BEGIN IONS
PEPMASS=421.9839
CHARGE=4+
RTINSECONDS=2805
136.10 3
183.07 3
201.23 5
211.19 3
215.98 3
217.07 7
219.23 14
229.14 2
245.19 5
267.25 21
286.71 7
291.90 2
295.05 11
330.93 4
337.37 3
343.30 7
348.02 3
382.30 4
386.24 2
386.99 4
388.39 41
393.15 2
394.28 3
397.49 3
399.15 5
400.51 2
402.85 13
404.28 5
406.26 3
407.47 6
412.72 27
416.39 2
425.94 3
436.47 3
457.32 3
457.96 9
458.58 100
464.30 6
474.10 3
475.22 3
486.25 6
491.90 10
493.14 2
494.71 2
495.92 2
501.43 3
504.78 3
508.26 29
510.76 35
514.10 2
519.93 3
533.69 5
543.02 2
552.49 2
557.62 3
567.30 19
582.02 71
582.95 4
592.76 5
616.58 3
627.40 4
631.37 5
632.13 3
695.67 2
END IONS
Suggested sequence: YMEVPGHVAEAIIKK
Certainty: firm, 99%
Mods: none | Error: +2.8 ppm | Backbone bonds with an ion: 4 of 14 | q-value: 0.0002 | Organism: Acidithiobacillus caldus | Observed mass: 1683.906 Da | Residues the ladder does not order: Y1-M2, E3-V4, P5-A11, I13-K15
Matched peaks: y_3 +IKK at 388.39, y_4 +I at 501.43, y_11++ at 582.02, b_2 +YM at 295.05, a_2 at 267.25

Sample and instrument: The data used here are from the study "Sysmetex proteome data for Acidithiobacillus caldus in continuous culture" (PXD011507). Taxon: Acidithiobacillus caldus. Experimental condition: strain: DSM 8584; genome: GCF_000175575.2; setting: axenic continuous culture, 38 °C; medium: Mackintosh basal salt medium with 5 mM potassium tetrathionate, pH 2.0. The enzyme used for digestion was trypsin. Spectra were recorded on LTQ Orbitrap Elite using CID fragmentation. Fragment tolerance: 0.5 m/z.